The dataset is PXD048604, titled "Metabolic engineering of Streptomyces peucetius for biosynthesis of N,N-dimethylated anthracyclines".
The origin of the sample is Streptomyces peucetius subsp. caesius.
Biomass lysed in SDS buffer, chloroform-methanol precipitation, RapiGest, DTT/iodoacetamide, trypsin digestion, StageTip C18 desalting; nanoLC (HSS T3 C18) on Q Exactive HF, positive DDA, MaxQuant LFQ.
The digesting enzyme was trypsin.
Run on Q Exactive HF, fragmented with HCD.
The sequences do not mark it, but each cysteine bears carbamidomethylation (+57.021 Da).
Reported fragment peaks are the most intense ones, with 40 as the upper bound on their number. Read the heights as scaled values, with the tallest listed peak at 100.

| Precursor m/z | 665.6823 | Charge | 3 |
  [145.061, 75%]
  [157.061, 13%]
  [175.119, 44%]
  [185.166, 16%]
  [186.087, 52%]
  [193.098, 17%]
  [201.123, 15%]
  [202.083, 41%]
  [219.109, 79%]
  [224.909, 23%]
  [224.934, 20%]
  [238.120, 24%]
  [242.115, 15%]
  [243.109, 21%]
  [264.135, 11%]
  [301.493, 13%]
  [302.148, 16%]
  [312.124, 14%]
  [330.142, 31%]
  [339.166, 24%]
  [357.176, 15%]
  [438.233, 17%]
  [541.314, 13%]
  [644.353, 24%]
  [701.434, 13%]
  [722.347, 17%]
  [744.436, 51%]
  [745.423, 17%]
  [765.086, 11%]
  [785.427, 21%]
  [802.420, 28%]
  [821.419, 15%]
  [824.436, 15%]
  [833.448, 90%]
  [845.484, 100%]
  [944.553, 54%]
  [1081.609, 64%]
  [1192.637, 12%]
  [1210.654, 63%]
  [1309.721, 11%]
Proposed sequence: SGGQPSATVEHVTGAQSLIR
Assignment confidence: 99%
Modified residues: none
Mass error: +3.5 ppm
From protein: Acetolactate synthase (OGH68_26050, A0ABY6IC68)
Residues: 17-36
Protein's organism: Streptomyces peucetius
Stretches of unproven order: S1-G2, P5-T8, G14-I19
Peak labels: 145.061 [b2], 175.119 [y1], 186.087 [GQ internal], 201.123 [TV internal], 202.083 [b3], 243.109 [GGQ internal], 302.148 [a4], 330.142 [b4], 357.176 [PSAT internal], 541.314 [y10^2], 744.436 [y7], 824.436 [y16-H2O^2], 833.448 [y16^2], 845.484 [y8], 944.553 [y9], 1081.609 [y10], 1192.637 [y11-H2O], 1210.654 [y11], 1309.721 [y12]